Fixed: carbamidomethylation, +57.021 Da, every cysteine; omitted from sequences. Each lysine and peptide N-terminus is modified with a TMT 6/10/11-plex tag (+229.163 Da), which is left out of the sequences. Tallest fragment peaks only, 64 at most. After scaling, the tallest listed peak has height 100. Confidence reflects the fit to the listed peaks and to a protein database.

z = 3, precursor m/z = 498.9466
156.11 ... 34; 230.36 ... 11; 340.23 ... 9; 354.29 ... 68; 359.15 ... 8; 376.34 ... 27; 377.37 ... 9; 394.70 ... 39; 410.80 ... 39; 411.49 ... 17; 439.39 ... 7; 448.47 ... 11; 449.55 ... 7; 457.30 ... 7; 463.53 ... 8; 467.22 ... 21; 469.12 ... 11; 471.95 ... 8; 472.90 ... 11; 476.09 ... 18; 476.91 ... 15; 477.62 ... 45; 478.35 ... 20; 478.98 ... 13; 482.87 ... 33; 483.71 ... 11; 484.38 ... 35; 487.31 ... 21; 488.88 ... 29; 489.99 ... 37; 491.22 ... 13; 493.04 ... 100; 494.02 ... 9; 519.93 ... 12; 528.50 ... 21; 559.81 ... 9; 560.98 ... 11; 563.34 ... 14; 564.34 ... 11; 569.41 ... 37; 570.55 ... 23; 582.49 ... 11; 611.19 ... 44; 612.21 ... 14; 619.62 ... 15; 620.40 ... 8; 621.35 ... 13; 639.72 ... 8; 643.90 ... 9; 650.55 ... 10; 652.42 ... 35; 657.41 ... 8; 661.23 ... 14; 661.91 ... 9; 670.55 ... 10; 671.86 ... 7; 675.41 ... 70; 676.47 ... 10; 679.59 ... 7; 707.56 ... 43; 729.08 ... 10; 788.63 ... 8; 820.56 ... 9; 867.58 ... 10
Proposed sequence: ILNHIM[+15.9949]AVTTH
Certainty: firm
Mods: oxidation on M6 | Formula: C63[13C]4H112N17[15N]O18S | Monoisotopic mass: 1493.8227 Da | Mass error: -3.2 ppm | Backbone bonds with an ion: 7 of 10 | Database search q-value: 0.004 | Order taken from the database: I1-N3
Peak identities: 156.11 y1 | 340.23 y3-H2O | 354.29 b4²⁺ | 394.70 y7²⁺ | 410.80 b5²⁺ | 457.30 y4 | 463.53 y8²⁺ | 484.38 b6²⁺ | 493.04 precursor-H2O³⁺ | 519.93 b7²⁺ | 528.50 y5 | 569.41 b8²⁺ | 611.19 b9-H2O²⁺ | 670.55 b10²⁺ | 675.41 y6 | 676.47 y6 isotope | 679.59 a4 | 707.56 b4 | 788.63 y7 | 820.56 b5

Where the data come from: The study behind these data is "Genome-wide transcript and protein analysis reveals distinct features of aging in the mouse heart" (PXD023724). organism=Mus musculus. Experimental condition: strain: Diversity Outbred; material: heart; mixed in run: 10 mice of ages 6, 12 and 18 months, both sexes. The protease used was trypsin. Instrument: Orbitrap Fusion; fragmentation: CID. MS2 resolution: low (0.5 m/z tolerance).